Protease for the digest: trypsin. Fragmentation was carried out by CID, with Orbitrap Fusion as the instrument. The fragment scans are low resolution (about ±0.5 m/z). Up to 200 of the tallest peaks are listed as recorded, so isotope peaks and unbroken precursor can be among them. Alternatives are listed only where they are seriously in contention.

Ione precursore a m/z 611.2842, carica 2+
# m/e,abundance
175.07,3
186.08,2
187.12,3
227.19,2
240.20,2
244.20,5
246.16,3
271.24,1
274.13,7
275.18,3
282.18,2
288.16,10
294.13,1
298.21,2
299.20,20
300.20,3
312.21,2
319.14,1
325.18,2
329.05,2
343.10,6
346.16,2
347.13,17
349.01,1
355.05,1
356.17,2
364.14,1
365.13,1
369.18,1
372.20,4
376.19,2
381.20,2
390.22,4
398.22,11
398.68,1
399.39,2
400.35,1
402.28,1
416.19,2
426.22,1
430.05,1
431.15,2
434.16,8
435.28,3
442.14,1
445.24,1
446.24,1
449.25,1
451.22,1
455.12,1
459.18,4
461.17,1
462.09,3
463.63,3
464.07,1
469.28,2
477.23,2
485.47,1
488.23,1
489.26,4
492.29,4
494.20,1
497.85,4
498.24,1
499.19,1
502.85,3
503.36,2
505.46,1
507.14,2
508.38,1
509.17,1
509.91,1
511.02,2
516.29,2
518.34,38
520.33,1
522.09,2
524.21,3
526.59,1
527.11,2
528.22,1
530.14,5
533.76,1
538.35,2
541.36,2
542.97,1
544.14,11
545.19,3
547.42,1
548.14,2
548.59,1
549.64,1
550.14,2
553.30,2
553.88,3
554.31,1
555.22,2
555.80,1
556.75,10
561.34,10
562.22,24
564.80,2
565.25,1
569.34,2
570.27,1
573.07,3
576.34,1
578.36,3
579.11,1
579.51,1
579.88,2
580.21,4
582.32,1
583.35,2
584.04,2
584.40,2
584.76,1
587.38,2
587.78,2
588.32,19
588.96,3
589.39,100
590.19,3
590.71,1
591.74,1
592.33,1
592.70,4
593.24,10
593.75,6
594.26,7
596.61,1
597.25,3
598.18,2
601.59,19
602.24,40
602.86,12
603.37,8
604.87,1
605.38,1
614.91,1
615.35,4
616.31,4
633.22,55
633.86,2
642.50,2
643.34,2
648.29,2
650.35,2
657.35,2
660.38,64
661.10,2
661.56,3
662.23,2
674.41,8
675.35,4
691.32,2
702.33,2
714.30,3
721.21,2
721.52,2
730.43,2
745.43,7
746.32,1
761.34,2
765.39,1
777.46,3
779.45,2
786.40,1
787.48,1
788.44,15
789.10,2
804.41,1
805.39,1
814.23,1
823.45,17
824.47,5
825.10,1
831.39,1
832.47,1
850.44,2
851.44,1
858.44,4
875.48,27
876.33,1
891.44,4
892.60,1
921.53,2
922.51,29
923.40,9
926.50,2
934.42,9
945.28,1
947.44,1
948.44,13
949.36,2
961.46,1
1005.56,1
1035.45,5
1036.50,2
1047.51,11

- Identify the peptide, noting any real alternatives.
  DAC(cam)SQAPGFIR
Probability: 99%
Lower-ranked matches: none found

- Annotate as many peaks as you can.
  589.39 y5, 660.38 y6, 633.22 b6, 602.24 prec-18^2, 518.34 y9^2, 875.48 y8, 562.22 b5, 347.13 b3, 788.44 y7, 544.14 b5-18, 1047.51 b10, 288.16 y2, 934.42 b9, 434.16 b4, 1035.45 y9, 858.44 y8-17, 492.29 y4, 175.07 y1, 590.19 y5 iso1, 435.28 y3, 187.12 b2, 416.19 b4-18, 702.33 a7, 1036.50 y9 iso1, 876.33 y8 iso1